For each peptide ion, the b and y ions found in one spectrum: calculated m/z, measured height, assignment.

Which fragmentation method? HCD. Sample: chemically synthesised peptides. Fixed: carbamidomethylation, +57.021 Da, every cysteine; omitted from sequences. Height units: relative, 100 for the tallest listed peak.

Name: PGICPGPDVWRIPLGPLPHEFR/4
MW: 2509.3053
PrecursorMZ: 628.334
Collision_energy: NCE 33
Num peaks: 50
155.081 42 b2
175.119 5 y1
229.119 1 y5^3
268.166 28 b3
294.648 12 y4^2
322.187 18 y2
343.174 69 y5^2
388.217 1 y10^3
399.716 1 y6^2
428.196 31 b4
448.243 6 y7^2
451.230 14 y3
476.754 8 y8^2
525.249 1 b5
539.972 1 y13^3
572.995 7 y14^3
581.822 7 y10^2
582.270 2 b6
588.289 22 y4
611.337 1 y15^3
618.303 7 b11^2
638.364 1 y11^2
643.688 12 y16^3
662.695 8 y17^3
674.845 26 b12^2
685.342 100 y5
695.046 39 y18^3
716.415 3 y12^2
723.372 3 b13^2
730.382 1 b20^3
748.390 17 y19^3
779.914 5 b14^2
794.350 4 b8
798.426 6 y6
808.424 53 b15^2
856.951 3 b16^2
858.988 8 y14^2
893.419 2 b9
895.478 5 y7
913.493 7 b17^2
916.502 4 y15^2
952.500 7 y8
965.028 13 y16^2
993.539 20 y17^2
1042.065 15 y18^2
1065.584 2 y9
1162.637 3 y10
1235.599 1 b11
1275.721 1 y11
1348.683 2 b12

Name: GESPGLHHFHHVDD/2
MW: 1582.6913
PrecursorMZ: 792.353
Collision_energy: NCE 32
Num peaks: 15
187.071 22 b2
485.199 66 y4
618.786 56 b11^2
622.258 22 y5
655.805 100 y11^2
668.321 22 b12^2
678.321 38 b7
699.321 18 y12^2
725.834 39 b13^2
769.326 17 y6
815.379 21 b8
906.385 45 y7
962.448 19 b9
1043.444 19 y8
1099.507 23 b10

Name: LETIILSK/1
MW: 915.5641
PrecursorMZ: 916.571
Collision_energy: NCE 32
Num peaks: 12
147.113 8 y1
234.145 24 y2
243.134 29 b2
344.182 72 b3
347.229 64 y3
457.266 100 b4
460.313 63 y4
570.350 76 b5
573.397 11 y5
674.445 20 y6
683.434 18 b6
770.466 4 b7

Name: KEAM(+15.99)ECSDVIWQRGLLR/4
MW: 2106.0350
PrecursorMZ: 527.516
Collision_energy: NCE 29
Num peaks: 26
175.119 12 y1
238.612 2 b4^2
258.145 3 b2
288.203 2 y2
303.134 13 b5^2
310.187 2 y7^3
329.182 10 b3
347.882 4 y8^3
371.738 9 y6^2
383.149 3 b6^2
458.309 2 y4
464.777 68 y7^2
476.217 16 b4
484.178 5 b8^2
501.601 4 y12^3
521.319 100 y8^2
570.854 61 y9^2
605.260 21 b5
628.367 66 y10^2
671.883 95 y11^2
751.898 19 y12^2
765.291 5 b6
816.420 4 y13^2
852.323 2 b7
967.350 10 b8
1066.418 4 b9

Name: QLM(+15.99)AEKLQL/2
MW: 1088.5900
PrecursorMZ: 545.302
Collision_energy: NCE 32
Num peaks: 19
132.102 30 y1
242.150 100 b2
260.160 27 y2
351.213 3 y6^2
359.184 3 b6^2
373.245 10 y3
389.185 10 b3
415.726 8 b7^2
424.731 8 y7^2
460.222 2 b4
479.755 22 b8^2
481.273 8 y8^2
501.340 37 y4
630.382 25 y5
701.419 51 y6
717.360 20 b6
830.444 15 b7
848.455 45 y7
961.539 3 y8

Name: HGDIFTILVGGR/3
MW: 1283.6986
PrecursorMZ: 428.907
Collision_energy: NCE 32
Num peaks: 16
175.119 17 y1
194.619 2 y4^2
195.088 8 b2
232.140 3 y2
289.162 65 y3
310.115 27 b3
336.161 3 b6^2
388.230 100 y4
423.199 39 b4
501.314 85 y5
570.267 28 b5
614.398 14 y6
671.315 34 b6
715.446 6 y7
784.399 14 b7
897.483 2 b8

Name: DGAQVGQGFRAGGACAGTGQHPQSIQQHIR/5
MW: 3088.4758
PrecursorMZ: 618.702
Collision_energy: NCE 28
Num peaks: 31
173.056 60 b2
175.119 24 y1
244.093 63 b3
288.203 6 y2
372.151 41 b4
397.735 6 y6^2
425.262 10 y3
471.220 26 b5
510.603 10 y13^3
529.610 10 y14^3
553.289 9 y15^3
553.807 33 y9^2
601.289 19 b13^2
606.632 13 y16^3
622.336 22 y10^2
636.808 15 b14^2
649.318 6 y18^3
681.379 17 y5
694.317 12 b22^3
713.321 9 b8
714.876 30 y12^2
765.400 27 y13^2
793.061 8 y22^3
793.911 100 y14^2
812.068 80 y23^3
829.430 65 y15^2
860.390 8 b9
873.762 45 y25^3
906.784 9 y26^3
909.445 12 y16^2
1106.607 40 y9

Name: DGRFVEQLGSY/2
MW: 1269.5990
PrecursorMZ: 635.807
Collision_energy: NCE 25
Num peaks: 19
182.081 100 y1
269.113 79 y2
326.135 39 y3
329.157 5 b3
352.672 1 b6^2
416.701 26 b7^2
439.219 24 y4
473.243 24 b8^2
476.225 4 b4
501.754 41 b9^2
545.270 30 b10^2
567.277 10 y5
575.294 37 b5
696.320 6 y6
704.336 33 b6
832.395 73 b7
945.479 90 b8
1002.500 56 b9
1089.532 28 b10

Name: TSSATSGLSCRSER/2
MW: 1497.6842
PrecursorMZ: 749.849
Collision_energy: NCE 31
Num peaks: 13
175.119 100 y1
189.087 15 b2
276.119 7 b3
304.162 4 y2
347.156 7 b4
391.194 18 y3
482.735 9 y8^2
526.251 10 y9^2
576.775 9 y10^2
612.294 9 y11^2
655.810 26 y12^2
699.326 27 y13^2
1324.580 48 b13

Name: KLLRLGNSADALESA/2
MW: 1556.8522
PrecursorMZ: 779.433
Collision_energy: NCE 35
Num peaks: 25
177.087 41 y2
242.186 4 b2
306.130 5 y3
355.270 3 b3
398.264 2 b7^2
419.214 1 y4
441.780 6 b8^2
477.298 11 b9^2
511.371 12 b4
534.812 100 b10^2
570.330 73 b11^2
624.456 5 b5
626.872 18 b12^2
681.477 5 b6
691.394 7 b13^2
734.910 2 b14^2
795.520 9 b7
882.552 5 b8
953.589 8 b9
1068.616 62 b10
1139.653 38 b11
1203.596 1 y12
1252.737 12 b12
1316.680 2 y13
1381.780 3 b13

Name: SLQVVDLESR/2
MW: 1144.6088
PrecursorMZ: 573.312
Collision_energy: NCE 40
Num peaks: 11
175.119 33 y1
201.123 66 b2
262.151 67 y2
329.182 35 b3
391.194 14 y3
428.250 5 b4
504.278 100 y4
619.305 59 y5
718.373 98 y6
817.441 73 y7
945.500 31 y8

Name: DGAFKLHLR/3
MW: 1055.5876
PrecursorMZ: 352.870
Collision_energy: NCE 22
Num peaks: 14
173.056 29 b2
175.119 21 y1
213.135 6 y3^2
244.093 13 b3
269.677 9 y4^2
288.203 18 y2
316.674 6 b6^2
333.724 18 y5^2
407.258 100 y6^2
425.262 21 y3
442.777 62 y7^2
471.288 73 y8^2
538.346 29 y4
666.441 7 y5

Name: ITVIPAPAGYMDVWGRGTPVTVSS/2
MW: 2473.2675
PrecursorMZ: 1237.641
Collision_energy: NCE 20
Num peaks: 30
215.139 2 b2
314.207 20 b3
427.292 30 b4
524.344 2 b5
589.319 24 y6
595.381 10 b6
763.471 3 b8
903.489 2 y9
940.454 8 y18^2
943.485 2 b18^2
960.511 6 y10
1024.499 100 y20^2
1041.546 15 b20^2
1081.041 28 y21^2
1092.070 8 b21^2
1114.597 2 b11
1130.575 2 y22^2
1141.604 22 b22^2
1146.590 7 y11
1185.120 9 b23^2
1245.659 3 y12
1328.692 2 b13
1360.686 2 y13
1491.726 2 y14
1514.771 3 b14
1654.789 3 y15
1711.811 3 y16
1782.848 1 y17
1879.901 11 y18
1885.963 8 b18

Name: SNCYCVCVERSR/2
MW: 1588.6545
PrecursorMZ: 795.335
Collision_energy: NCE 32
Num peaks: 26
175.119 61 y1
202.082 48 b2
262.151 43 y2
362.113 100 b3
403.701 9 y6^2
418.252 64 y3
453.235 10 y7^2
525.176 21 b4
533.250 25 y8^2
547.295 12 y4
614.782 31 y9^2
646.363 12 y5
685.207 17 b5
694.797 67 y10^2
751.818 15 y11^2
784.275 12 b6
806.394 29 y6
905.462 13 y7
944.306 4 b7
1043.374 4 b8
1065.493 19 y8
1172.417 4 b9
1228.556 9 y9
1328.518 21 b10
1388.587 8 y10
1415.550 14 b11